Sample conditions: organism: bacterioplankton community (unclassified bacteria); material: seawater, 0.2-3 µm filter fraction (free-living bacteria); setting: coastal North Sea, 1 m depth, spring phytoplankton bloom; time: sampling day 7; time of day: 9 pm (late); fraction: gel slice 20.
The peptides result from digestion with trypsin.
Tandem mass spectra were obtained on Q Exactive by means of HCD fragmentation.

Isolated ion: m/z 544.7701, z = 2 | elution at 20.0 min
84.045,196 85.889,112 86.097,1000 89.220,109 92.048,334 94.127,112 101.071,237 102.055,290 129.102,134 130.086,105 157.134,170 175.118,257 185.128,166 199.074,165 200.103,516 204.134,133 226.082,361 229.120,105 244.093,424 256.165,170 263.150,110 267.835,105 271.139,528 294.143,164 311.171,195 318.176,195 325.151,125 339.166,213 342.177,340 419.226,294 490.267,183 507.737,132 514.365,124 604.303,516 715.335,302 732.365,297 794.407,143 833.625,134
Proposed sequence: ENIQNATNGK - high, 99%
Modifications: none
Chemical formula: C43H73N15O18
Error: -0.1 ppm
Measured neutral mass: 1087.526 Da
Order taken from the database: E1-N2, G9-K10
What each peak is: imm. E-H2O = 84.045, imm. L/I = 86.097, imm. Q = 101.071, a1 = 102.055, y1-H2O = 129.102, y1-NH3 = 130.086, y2 = 204.134, b2-H2O = 226.082, b2 = 244.093, y6-NH3++ = 294.143, y3 = 318.176, b3-H2O = 339.166, y4 = 419.226, y5 = 490.267, y6 = 604.303, y7-NH3 = 715.335, y7 = 732.365